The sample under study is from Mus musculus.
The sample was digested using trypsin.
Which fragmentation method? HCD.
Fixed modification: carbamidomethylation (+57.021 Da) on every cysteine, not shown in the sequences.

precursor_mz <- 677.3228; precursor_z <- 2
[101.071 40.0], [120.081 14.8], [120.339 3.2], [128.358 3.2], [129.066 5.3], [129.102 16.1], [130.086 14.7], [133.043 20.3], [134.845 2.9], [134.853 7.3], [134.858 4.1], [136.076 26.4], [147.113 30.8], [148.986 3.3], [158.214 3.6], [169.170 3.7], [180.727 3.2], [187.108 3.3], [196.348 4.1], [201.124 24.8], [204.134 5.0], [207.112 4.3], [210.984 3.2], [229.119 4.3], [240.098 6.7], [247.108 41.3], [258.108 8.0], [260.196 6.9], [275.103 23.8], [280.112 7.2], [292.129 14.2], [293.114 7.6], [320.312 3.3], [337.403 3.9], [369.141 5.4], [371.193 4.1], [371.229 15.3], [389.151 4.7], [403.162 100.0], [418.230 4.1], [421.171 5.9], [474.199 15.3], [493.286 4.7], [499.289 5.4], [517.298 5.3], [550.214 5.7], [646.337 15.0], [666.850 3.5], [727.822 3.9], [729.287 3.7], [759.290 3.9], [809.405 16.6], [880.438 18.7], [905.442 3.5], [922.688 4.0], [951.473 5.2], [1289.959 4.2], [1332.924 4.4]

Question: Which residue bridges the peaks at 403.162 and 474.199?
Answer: With a residue mass of 71.037, alanine (A) matches the gap of 71.037.

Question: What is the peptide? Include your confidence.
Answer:
#1 (pyro)-QYQAAYEQELK (high)

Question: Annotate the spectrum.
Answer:
m/z 101.071: imm(Q)
m/z 129.102: y1-H2O
m/z 130.086: y1-NH3
m/z 136.076: imm(Y)
m/z 147.113: y1
m/z 240.098: internal EQ-H2O
m/z 247.108: a2
m/z 258.108: internal EQ
m/z 260.196: y2
m/z 275.103: b2
m/z 292.129: internal YQ
m/z 293.114: internal YE
m/z 371.193: internal QEL
m/z 371.229: y3-H2O
m/z 403.162: b3
m/z 421.171: internal YEQ
m/z 474.199: b4
m/z 499.289: y4-H2O
m/z 517.298: y4
m/z 550.214: internal YEQE
m/z 646.337: y5
m/z 809.405: y6
m/z 880.438: y7
m/z 951.473: y8

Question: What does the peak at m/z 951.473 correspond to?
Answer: The ion y8 gives the peak at m/z 951.473; it corresponds to the last 8 residues (AAYEQELK), charge 1+.

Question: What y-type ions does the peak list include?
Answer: y1, y2, y4, y5, y6, y7 and y8.

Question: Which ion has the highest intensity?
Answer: Peak at m/z 403.162, assigned b3: the first 3 residues (QYQ), charge 1+.